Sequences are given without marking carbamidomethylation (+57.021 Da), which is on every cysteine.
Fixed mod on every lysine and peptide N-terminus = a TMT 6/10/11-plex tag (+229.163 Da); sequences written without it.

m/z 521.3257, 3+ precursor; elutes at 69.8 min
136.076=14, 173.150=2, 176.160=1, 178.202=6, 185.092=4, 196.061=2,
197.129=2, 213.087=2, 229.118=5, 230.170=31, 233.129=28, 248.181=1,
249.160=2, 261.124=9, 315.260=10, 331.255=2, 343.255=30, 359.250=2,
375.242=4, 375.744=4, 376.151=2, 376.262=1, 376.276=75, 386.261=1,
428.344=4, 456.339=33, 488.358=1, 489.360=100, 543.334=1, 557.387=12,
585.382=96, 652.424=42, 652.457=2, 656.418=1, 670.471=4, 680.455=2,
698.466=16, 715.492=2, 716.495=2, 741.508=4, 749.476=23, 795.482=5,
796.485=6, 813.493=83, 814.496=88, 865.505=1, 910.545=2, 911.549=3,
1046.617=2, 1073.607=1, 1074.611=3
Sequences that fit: {"LLEIDPYLK": "99%"}
Mods: only the fixed ones; Theoretical neutral mass: 1560.9533 Da; Intensity explained: 82%; Backbone bonds with an ion: 8 of 8; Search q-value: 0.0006; Residues the ladder does not order: none
Fragment annotation: {"376.276": "y1", "489.360": "y2", "652.424": "y3", "749.476": "y4", "375.242": "y4^2", "343.255": "b1", "456.339": "b2", "585.382": "b3", "698.466": "b4", "813.493": "b5", "910.545": "b6", "1073.607": "b7", "359.250": "y1-17", "680.455": "b4-18", "795.482": "b5-18", "315.260": "a1", "428.344": "a2", "557.387": "a3", "670.471": "a4", "185.092": "int(DP-28)", "213.087": "int(DP)", "229.118": "int(ID)", "233.129": "int(PY-28)", "261.124": "int(PY)", "376.151": "int(DPY)", "136.076": "imm. Y", "230.170": "intact tag"}

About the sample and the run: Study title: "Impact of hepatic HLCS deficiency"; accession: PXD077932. Taxonomy: Mus musculus. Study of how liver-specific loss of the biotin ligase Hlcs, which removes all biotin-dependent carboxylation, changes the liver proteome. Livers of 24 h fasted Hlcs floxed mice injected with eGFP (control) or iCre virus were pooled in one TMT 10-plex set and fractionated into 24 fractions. Sample conditions: run type: fraction series; material: liver; genotype: Hlcs floxed; time: 24 h fasted; tmt mix: eGFP-injected control and iCre-injected Hlcs liver knockout; fraction: 10. Digestion of the proteins employed trypsin. Instrument used: Orbitrap Fusion Lumos. Fragmentation used: HCD.